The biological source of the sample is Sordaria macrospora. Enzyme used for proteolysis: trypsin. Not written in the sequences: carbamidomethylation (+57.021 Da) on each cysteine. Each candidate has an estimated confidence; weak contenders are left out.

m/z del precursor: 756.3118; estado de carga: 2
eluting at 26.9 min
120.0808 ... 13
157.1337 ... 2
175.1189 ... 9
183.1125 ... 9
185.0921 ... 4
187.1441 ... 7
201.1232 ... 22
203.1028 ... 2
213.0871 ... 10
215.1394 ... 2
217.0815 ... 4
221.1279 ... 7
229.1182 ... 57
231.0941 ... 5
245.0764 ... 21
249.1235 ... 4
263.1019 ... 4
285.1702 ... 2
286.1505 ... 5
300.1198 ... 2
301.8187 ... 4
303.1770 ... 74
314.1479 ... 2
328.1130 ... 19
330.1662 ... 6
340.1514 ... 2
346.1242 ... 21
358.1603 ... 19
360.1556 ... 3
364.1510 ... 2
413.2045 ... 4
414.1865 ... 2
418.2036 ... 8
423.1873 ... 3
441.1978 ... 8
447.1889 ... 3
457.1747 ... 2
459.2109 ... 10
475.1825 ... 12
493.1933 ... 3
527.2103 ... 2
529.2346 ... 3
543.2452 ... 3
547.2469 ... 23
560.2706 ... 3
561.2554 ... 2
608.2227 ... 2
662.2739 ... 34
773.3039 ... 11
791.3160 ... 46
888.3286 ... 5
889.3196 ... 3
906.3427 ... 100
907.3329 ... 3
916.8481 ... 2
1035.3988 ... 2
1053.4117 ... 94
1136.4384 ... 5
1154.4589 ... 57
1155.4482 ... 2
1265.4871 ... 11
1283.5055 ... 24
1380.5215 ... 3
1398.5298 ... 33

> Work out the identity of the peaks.
y7+ (906.3427) | y8+ (1053.4117) | y2+ (303.1770) | y9+ (1154.4589) | b2+ (229.1182) | y6+ (791.3160) | y5+ (662.2739) | y11+ (1398.5298) | y10+ (1283.5055) | y4+ (547.2469) | a2+ (201.1232) | internal DE (245.0764) | internal DET (346.1242) | b3+ (358.1603) | internal DET-H2O (328.1130) | immonium F (120.0808) | y10-H2O+ (1265.4871) | y6-H2O+ (773.3039) | b4+ (459.2109) | y1+ (175.1189) | b4-H2O+ (441.1978) | y3+ (418.2036) | internal TF-CO (221.1279) | a3+ (330.1662) | y9-H2O+ (1136.4384) | y7-H2O+ (888.3286) | y2-NH3+ (286.1505) | internal DE-CO (217.0815) | internal FD (263.1019) | internal TF (249.1235) | internal DETF (493.1933) | y11-H2O+ (1380.5215) | y7-NH3+ (889.3196) | y4-H2O+ (529.2346) | internal TFD (364.1510) | y8-H2O+ (1035.3988) | b3-H2O+ (340.1514) | y8++ (527.2103)

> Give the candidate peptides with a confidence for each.
- IDETFDEDEDQR: 99%

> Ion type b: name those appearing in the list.
b2, b3 and b4.

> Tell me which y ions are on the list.
y1, y2, y3, y4, y5, y6, y7, y8, y9, y10 and y11.